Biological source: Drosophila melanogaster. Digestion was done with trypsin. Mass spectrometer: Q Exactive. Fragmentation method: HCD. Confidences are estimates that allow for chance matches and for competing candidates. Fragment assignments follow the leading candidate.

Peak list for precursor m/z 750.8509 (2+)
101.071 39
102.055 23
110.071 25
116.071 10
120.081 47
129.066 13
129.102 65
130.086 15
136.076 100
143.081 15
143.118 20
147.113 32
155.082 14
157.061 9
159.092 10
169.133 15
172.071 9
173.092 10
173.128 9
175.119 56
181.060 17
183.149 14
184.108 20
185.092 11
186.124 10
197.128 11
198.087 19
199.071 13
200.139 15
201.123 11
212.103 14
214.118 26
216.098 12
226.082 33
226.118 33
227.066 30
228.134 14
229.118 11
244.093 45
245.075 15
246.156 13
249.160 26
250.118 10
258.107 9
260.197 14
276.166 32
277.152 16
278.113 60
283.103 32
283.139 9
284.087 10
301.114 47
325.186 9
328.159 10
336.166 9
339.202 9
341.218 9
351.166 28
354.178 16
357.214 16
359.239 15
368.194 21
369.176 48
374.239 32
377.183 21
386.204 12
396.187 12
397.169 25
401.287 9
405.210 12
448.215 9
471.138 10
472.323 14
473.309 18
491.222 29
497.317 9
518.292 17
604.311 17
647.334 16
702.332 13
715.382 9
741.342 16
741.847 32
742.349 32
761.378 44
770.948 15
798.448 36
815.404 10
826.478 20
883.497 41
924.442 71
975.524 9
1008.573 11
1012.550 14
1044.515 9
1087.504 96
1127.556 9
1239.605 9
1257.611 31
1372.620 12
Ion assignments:
  101.07 a(1)
  102.06 Imm-E
  136.08 Imm-Y
  175.12 y(1)
  216.10 a(2)
  226.08 b(2)-H2O
  227.07 b(2)-NH3
  244.09 b(2)
  276.17 y(2)
  283.10 b(3)-H2O
  284.09 b(3)-NH3
  301.11 b(3)
  396.19 b(4)-H2O
  397.17 b(4)-NH3
  405.21 y(3)
  518.29 y(4)
  647.33 y(5)
  741.85 prec-H2O(2+)
  742.35 prec-H2O(2+)+i
  761.38 y(6)
  924.44 y(7)
  1087.50 y(8)
  1239.61 y(10)-H2O
  1257.61 y(10)
Sequence: QDGIYYNELETR - 0.99
Chemical formula: C65H97N17O24
Calculated monoisotopic mass: 1499.6892 Da
Error: -1.3 ppm
Matched intensity: 39%
Source protein: RNA polymerase II-associated factor 1 homolog (atms, Q9VN55)
Position in protein: 317-328
Neutral mass: 1499.687 Da
Order taken from the database: Q1-D2